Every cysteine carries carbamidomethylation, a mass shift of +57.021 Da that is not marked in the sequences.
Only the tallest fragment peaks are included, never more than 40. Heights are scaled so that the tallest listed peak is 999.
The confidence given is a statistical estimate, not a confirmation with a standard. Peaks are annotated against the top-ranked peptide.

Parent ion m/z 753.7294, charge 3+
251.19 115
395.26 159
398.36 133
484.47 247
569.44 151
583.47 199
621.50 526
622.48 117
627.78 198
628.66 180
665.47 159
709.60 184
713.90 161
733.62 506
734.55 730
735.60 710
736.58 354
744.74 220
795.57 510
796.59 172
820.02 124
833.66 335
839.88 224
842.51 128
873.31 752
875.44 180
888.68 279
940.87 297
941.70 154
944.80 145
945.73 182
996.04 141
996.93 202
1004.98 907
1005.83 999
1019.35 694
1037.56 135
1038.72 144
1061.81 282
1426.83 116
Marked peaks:
mz,ion
484.47,y4
940.87,y17++
1004.98,y18++
1061.81,y19++
251.19,b2
888.68,b16++
621.50,y5 or b5
627.78,y17+++ or y11++
713.90,y13++ or b13++
734.55,y6 or b6
820.02,y15++ or b15++
833.66,y7 or b7
1426.83,y13 or b13
Best candidate: HIEIQIVGDSYGNVIHLGER(+10)
How sure: 99%
Not ruled out: n/a
Modifications: a heavy SILAC label on R20; Calculated mass: 2258.1683 Da; Share of listed intensity explained: 36%; Cleavages seen: 4 of 19; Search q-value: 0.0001; Neutral mass: 2258.166 Da

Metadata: The sample was prepared from Staphylococcus aureus subsp. aureus str. Newman. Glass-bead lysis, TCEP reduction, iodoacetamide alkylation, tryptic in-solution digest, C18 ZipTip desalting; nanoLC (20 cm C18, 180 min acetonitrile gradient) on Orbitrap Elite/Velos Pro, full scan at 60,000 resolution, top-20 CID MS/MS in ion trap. Sample conditions: strain: Newman; material: cells; medium: chemically defined medium without methionine; treatment: methionine addition after methionine deprivation; dose: 10 mM methionine. The digest was prepared with trypsin. Fragment tolerance: 0.5 m/z.